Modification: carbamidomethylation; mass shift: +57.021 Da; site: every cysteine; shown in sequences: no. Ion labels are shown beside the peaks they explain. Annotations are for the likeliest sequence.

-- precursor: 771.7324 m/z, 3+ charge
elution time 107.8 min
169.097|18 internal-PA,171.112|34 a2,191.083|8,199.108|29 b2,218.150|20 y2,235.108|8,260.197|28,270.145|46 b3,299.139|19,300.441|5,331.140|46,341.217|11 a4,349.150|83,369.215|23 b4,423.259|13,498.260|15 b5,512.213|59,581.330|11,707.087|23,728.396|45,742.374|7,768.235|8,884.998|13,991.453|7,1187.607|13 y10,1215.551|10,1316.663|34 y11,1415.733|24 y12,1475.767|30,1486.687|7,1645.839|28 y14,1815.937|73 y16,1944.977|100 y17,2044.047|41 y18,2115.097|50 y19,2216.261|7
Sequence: TPAVEGLTEVEEEELRAELAK, 90%
Mods: none; Molecular formula: C99H165N25O38; Error: +0.3 ppm; Explained intensity: 56%; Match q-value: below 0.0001; Protein: Tumor protein D54 (Tpd52l2, Q6PCT3); Position in protein: 35-55; Protein's organism: Rattus norvegicus; Observed mass: 2312.175 Da; Order not shown by the fragments: T1-P2, G6-L7, T8-E9, E12-L19, A20-K21

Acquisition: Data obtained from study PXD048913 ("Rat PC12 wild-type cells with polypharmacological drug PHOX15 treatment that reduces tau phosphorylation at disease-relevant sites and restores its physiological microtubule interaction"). This sample is of Rattus norvegicus origin. Proteins were proteolysed with trypsin. Run on Q Exactive.